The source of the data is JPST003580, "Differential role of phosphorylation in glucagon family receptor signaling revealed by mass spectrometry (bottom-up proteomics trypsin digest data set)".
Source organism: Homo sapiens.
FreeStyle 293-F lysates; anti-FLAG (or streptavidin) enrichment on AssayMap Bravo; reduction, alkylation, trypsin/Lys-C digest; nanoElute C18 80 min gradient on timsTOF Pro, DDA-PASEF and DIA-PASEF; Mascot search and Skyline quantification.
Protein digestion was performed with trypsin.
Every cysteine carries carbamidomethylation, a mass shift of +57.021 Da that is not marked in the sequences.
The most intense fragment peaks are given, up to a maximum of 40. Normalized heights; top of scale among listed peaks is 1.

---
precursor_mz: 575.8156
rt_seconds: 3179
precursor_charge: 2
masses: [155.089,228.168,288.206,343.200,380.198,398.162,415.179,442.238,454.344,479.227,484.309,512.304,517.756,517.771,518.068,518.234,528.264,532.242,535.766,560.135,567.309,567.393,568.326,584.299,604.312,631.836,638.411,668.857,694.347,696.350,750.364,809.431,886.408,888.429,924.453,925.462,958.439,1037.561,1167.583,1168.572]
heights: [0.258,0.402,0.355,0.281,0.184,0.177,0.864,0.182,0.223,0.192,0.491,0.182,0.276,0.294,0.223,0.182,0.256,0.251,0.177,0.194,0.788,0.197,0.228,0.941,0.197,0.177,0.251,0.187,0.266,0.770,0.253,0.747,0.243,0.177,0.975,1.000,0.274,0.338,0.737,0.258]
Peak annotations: 567.309 y5+, 696.350 y6+, 809.431 y7+, 924.453 y8+, 415.179 internal DIEG, 925.462 y8+ 13C
Leading candidate: LLDIEGLYSK, secure
Mods: none | Precursor error: -10.0 ppm | Share of listed intensity explained: 35% | Protein match: Nuclear pore complex protein Nup205 (NUP205, Q92621) | Location: 1979-1988 | Precursor neutral mass: 1149.617 Da | Residues the ladder does not order: G6-K10